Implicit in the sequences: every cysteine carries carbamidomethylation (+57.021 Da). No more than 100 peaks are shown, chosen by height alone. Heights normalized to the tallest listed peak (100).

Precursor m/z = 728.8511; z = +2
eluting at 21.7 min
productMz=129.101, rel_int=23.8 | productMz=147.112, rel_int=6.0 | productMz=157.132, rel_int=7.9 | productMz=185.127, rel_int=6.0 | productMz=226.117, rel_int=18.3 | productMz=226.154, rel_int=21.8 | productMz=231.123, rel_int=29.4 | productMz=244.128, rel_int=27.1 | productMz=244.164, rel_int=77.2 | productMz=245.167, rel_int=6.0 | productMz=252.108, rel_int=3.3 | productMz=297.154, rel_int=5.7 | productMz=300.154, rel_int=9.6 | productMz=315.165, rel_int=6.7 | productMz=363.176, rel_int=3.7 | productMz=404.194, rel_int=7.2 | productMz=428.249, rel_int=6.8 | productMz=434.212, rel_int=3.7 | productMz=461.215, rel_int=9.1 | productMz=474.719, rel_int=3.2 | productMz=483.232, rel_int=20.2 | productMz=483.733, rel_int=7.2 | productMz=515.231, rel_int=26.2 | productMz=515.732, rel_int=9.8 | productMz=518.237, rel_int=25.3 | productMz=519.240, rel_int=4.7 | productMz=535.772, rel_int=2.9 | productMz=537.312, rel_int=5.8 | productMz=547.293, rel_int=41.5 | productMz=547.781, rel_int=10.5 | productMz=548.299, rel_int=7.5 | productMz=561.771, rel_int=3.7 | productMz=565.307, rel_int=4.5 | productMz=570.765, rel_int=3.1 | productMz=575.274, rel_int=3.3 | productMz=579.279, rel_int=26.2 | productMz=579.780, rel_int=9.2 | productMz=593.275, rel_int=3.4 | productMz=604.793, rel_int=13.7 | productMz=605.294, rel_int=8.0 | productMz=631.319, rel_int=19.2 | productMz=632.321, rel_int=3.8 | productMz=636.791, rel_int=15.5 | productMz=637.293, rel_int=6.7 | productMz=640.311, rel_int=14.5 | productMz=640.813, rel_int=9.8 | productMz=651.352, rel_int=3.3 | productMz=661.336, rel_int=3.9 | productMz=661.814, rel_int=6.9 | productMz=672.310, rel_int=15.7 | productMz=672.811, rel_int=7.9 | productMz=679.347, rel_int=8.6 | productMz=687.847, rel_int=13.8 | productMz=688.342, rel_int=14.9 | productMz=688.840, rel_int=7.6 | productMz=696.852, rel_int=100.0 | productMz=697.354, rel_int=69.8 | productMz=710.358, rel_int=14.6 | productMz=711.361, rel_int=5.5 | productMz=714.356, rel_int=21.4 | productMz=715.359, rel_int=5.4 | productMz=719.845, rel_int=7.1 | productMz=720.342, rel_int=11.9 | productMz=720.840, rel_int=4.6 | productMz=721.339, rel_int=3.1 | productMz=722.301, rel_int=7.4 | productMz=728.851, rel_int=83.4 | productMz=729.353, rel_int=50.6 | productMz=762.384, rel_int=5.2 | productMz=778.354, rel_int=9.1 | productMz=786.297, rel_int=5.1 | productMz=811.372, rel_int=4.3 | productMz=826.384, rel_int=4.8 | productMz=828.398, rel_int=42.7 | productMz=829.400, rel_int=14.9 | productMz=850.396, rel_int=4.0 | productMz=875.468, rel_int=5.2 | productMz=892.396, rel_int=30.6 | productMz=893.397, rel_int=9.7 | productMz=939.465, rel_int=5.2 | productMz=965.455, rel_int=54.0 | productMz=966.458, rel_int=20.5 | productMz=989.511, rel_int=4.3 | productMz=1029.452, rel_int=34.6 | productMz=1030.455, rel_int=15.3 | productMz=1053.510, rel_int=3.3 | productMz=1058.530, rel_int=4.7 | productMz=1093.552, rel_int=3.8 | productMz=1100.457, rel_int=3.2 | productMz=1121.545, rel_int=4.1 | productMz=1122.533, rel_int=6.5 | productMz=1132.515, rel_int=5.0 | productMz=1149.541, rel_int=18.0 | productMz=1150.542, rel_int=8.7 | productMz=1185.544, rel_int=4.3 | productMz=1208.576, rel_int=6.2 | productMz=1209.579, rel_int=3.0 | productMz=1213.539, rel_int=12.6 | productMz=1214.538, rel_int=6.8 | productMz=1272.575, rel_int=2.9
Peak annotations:
147.112 → y1+ +K
244.164 → y2+ +P
404.194 → y3+ +C
461.215 → y4+ +G
518.237 → y5+ +G
631.319 → y6+ +L
778.354 → y7+ +M[+15.9949]
892.396 → y8+ +N
1029.452 → y9+ +H
515.231 → y9++
579.279 → y10++ +K
1272.575 → y11+ +D
636.791 → y11++
672.310 → y12++ +A
185.127 → b2+ +IA
300.154 → b3+ +D
428.249 → b4+ +K
565.307 → b5+ +H
679.347 → b6+ +N
826.384 → b7+ +M[+15.9949]
939.465 → b8+ +L
1053.510 → b10+ +GG
1213.539 → b11+ +C
129.101 → y1-H2O+
226.154 → y2-H2O+
714.356 → y7-CH4SO+
828.398 → y8-CH4SO+
965.455 → y9-CH4SO+
483.232 → y9-CH4SO++
1093.552 → y10-CH4SO+
570.765 → y10-NH3++
1208.576 → y11-CH4SO+
604.793 → y11-CH4SO++
640.311 → y12-CH4SO++
547.293 → b5-H2O+
661.336 → b6-H2O+
762.384 → b7-CH4SO+
875.468 → b8-CH4SO+
989.511 → b10-CH4SO+
1149.541 → b11-CH4SO+
157.132 → a2+
537.312 → a5+
651.352 → a6+
1185.544 → a11+
696.852 → precursor-CH4SO++
719.845 → precursor-H2O++
720.342 → precursor-NH3++
728.851 → precursor++
244.128 → int. DK
252.108 → int. HN
315.165 → int. ADK
245.167 → y2+ isotope
483.733 → y9-CH4SO++ isotope
515.732 → y9++ isotope
519.240 → y5+ isotope
548.299 → b5-H2O+ isotope
579.780 → y10++ isotope
605.294 → y11-CH4SO++ isotope
632.321 → y6+ isotope
637.293 → y11++ isotope
640.813 → y12-CH4SO++ isotope
672.811 → y12++ isotope
697.354 → precursor-CH4SO++ isotope
715.359 → y7-CH4SO+ isotope
720.840 → precursor-NH3++ isotope
721.339 → precursor-NH3++ 2nd isotope
729.353 → precursor++ isotope
829.400 → y8-CH4SO+ isotope
893.397 → y8+ isotope
966.458 → y9-CH4SO+ isotope
1030.455 → y9+ isotope
1150.542 → b11-CH4SO+ isotope
1209.579 → y11-CH4SO+ isotope
1214.538 → b11+ isotope
Suggested sequence: IADKHNM[+15.9949]LGGCPK
Confidence: 0.99
Not ruled out: n/a
PTMs: oxidation on M7
Formula: C60H101N19O19S2
Matched intensity: 86%
Bonds covered: 12 of 12
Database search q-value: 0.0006
From protein: Glutathione S-transferase class-mu 26 kDa isozyme (P08515)
Observed mass: 1455.688 Da
Stretches of unproven order: none

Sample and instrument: Origin (species): Mus musculus. Sample details: material: neutrophils; treatment: fMLP; bait GST-Rac1-G15A; extract: GST-Rac1-G15A pull-down, high-pH reversed-phase fractions. The proteins were cleaved with trypsin. The peptide ions were fragmented by HCD; the mass spectrometer was Orbitrap Fusion Lumos.